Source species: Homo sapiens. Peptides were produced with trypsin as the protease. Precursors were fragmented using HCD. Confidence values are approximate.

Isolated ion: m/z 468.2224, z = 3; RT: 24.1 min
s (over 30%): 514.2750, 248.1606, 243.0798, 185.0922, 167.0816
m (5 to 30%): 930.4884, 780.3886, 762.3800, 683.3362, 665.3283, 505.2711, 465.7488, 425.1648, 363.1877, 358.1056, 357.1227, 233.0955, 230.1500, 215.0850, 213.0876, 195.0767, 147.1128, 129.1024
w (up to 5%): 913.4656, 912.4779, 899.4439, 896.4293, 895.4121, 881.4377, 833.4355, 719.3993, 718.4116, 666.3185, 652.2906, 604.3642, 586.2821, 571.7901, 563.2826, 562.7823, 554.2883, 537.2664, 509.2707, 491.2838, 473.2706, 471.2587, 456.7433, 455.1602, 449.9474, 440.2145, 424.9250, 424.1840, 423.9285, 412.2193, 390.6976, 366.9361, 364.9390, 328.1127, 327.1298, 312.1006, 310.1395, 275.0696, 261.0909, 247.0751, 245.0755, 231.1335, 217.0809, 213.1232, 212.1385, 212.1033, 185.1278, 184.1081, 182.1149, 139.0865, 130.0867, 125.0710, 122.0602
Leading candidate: EMN(+0.98)PPDNIKDTK (high, 99%)
Mods: deamidation on N3; Mass error: +0.6 ppm; Explained intensity: 63%; Backbone bonds with an ion: 10 of 11; Source protein: Interleukin-18 (IL18, Q14116); Position in protein: 121-132; Neutral mass: 1401.645 Da; Order taken from the database: E1-M2
Fragment annotation: 129.1024 [y1-18], 130.0867 [y1-17], 147.1128 [y1], 185.0922 [int(N(+0.98)P-28)], 213.0876 [int(N(+0.98)P)], 217.0809 [int(DT)], 230.1500 [y2-18], 231.1335 [y2-17], 233.0955 [a2], 243.0798 [b2-18], 247.0751 [int(MN(+0.98))], 248.1606 [y2], 261.0909 [b2], 310.1395 [int(N(+0.98)PP)], 327.1298 [int(PDN)], 358.1056 [b3-18], 363.1877 [y3], 424.1840 [int(PPDN)], 425.1648 [int(N(+0.98)PPD)], 440.2145 [int(PDNI)], 455.1602 [b4-18], 456.7433 [y8-18^2+], 465.7488 [y8^2+], 471.2587 [int(DNIK)], 473.2706 [y4-18], 491.2838 [y4], 505.2711 [y9-18^2+], 514.2750 [y9^2+], 537.2664 [int(PPDNI)], 562.7823 [y10-18^2+], 563.2826 [y10-18^2+ 13C], 571.7901 [y10^2+], 604.3642 [y5], 683.3362 [int(PDNIKD)], 718.4116 [y6], 833.4355 [y7], 912.4779 [y8-18], 913.4656 [y8-17], 930.4884 [y8]